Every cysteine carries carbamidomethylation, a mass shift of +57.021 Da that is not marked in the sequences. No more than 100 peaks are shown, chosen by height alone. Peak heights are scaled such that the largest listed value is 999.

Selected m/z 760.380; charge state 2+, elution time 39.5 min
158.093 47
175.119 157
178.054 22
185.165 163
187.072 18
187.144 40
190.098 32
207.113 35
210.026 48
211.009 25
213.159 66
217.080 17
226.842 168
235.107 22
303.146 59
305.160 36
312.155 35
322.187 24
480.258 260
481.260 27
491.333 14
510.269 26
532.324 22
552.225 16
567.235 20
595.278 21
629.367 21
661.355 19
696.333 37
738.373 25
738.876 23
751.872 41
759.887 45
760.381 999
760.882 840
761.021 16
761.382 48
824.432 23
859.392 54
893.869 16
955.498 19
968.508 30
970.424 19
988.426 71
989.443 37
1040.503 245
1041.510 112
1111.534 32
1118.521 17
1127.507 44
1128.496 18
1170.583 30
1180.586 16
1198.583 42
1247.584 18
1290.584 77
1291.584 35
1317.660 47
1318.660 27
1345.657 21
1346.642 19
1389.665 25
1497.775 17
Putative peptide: LVYREYTDASFR - very high, 99%
Formula: C69H102N18O21; Cleavages seen: 9 of 11; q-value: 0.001; Order not shown by the fragments: L1-V2, Y3-R4
Assignments: 175.12 [y1]; 322.19 [y2]; 480.26 [y4]; 595.28 [y5]; 696.33 [y6]; 859.39 [y7]; 988.43 [y8]; 213.16 [b2]; 532.32 [b4]; 661.36 [b5]; 824.43 [b6]; 1040.50 [b8]; 1111.53 [b9]; 1198.58 [b10]; 1345.66 [b11]; 158.09 [y1-NH3]; 305.16 [y2-NH3]; 970.42 [y8-H2O]; 1127.51 [y9-NH3]; 1290.58 [y10-NH3]; 1389.67 [y11-NH3]; 1180.59 [b10-H2O]; 185.17 [a2]; 1170.58 [a10]; 751.87 [prec-NH3 2+]; 760.38 [prec 2+]; 187.07 [int DA]; 207.11 [int SF-CO]; 217.08 [int TD]; 235.11 [int SF]; 481.26 [y4 iso1]; 760.88 [prec 2+ iso1]; 761.38 [prec 2+ iso2]; 1041.51 [b8 iso1]; 1291.58 [y10-NH3 iso1]

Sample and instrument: The material is from Equus caballus. The study examines systemic proteome changes in early equine pregnancy by comparing blood plasma from pregnant and non-pregnant Thoroughbred mares at day 14 after ovulation. Plasma results were aligned with proteomes of uterine fluid (histotroph) and conceptus yolk sac fluid from 14-day pregnant mares. Sample details: health: non-pregnant; time: day 14 post-ovulation. The proteins were cleaved with trypsin. Fragmentation was carried out by HCD.